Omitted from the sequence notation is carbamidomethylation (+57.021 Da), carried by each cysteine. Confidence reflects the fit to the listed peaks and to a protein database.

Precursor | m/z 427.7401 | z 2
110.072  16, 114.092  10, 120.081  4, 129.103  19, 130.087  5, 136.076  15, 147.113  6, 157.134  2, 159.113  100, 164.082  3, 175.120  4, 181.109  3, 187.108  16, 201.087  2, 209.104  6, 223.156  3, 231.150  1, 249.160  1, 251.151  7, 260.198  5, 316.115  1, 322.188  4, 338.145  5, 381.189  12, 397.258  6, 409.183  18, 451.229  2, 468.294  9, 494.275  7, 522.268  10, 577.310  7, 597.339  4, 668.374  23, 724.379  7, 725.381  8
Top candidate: SVAEAHLK
Certainty: secure, 99%
Elemental formula: C37H63N11O12 | Backbone bonds with an ion: 6 of 7 | Protein's organism: Neurospora crassa | Observed mass: 853.466 Da | Peptide ends: one end was not made by the enzyme
Identified fragments:
Imm-H: 110.072
y1-H2O: 129.103
y1-NH3: 130.087
y1: 147.113
a2: 159.113
int AH-CO: 181.109
b2: 187.108
int AE: 201.087
int AH: 209.104
int HL-CO: 223.156
int HL: 251.151
y2: 260.198
int AHL: 322.188
int EAH: 338.145
y3: 397.258
int AEAH: 409.183
int EAHL: 451.229
y4: 468.294
y5: 597.339
y6: 668.374

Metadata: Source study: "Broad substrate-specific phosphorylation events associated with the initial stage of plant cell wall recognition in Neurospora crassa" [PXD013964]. The sample analysed here came from Neurospora crassa. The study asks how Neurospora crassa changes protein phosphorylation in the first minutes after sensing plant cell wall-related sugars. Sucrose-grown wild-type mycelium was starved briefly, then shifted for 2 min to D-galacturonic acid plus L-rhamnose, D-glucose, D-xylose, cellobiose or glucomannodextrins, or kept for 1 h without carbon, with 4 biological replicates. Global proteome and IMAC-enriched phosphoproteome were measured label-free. The digest was prepared with trypsin. Acquired on Q Exactive.